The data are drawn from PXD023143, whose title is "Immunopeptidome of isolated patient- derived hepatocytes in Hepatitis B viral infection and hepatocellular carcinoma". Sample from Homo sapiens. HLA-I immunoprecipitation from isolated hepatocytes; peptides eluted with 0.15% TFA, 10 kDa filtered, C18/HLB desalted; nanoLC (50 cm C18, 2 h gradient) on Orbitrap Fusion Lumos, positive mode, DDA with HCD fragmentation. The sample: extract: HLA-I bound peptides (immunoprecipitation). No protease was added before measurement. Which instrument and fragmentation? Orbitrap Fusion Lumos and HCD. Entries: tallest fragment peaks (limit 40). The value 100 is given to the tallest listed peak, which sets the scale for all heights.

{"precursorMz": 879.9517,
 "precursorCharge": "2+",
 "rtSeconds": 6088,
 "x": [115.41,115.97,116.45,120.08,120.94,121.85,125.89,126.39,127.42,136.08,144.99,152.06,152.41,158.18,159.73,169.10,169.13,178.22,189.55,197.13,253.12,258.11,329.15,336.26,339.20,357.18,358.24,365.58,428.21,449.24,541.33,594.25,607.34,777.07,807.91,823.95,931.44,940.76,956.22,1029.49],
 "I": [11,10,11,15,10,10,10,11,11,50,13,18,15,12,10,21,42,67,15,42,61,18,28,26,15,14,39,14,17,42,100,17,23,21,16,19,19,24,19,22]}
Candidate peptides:
1) ADAAVEPIDFPIAPVYA - fairly confident
Elemental formula: C83H123N17O25
Theoretical neutral mass: 1757.8876 Da
Error: +0.7 ppm
Matched intensity: 28%
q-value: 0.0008
Measured neutral mass: 1757.889 Da
Stretches of unproven order: A1-A3, E6-F10, P11-A13, P14-V15, Y16-A17
Fragment annotation: F immonium at 120.08 | Y immonium at 136.08 | y2 at 253.12 | b3 at 258.11 | b4 at 329.15 | internal DAAV at 357.18 | b5 at 428.21 | y4 at 449.24 | b10 at 1029.49